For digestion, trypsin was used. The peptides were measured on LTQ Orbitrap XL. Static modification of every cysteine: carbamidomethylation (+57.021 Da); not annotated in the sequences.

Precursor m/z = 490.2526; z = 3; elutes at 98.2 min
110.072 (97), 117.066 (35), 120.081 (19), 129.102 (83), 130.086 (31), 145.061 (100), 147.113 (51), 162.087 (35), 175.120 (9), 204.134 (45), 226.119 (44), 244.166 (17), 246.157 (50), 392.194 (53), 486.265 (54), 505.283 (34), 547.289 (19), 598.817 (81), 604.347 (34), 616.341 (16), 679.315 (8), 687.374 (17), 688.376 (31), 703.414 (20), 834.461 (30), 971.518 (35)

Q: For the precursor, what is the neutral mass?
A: First m/z − 1.00728, then × 3: 1467.736 Da.

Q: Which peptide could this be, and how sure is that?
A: SGQPQHMVVLGMGK (confident)

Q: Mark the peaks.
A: immonium H 110.07 | a2 117.07 | y1-18 129.10 | y1-17 130.09 | b2 145.06 | y1 147.11 | y2 204.13 | int(QP) 226.12 | y4 392.19 | y9^2+ 486.27 | y5 505.28 | y11^2+ 598.82 | y6 604.35 | y7 703.41 | y8 834.46 | y9 971.52

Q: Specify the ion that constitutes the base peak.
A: For m/z 145.061, the assignment is b2: the first 2 residues (SG), charge 1+.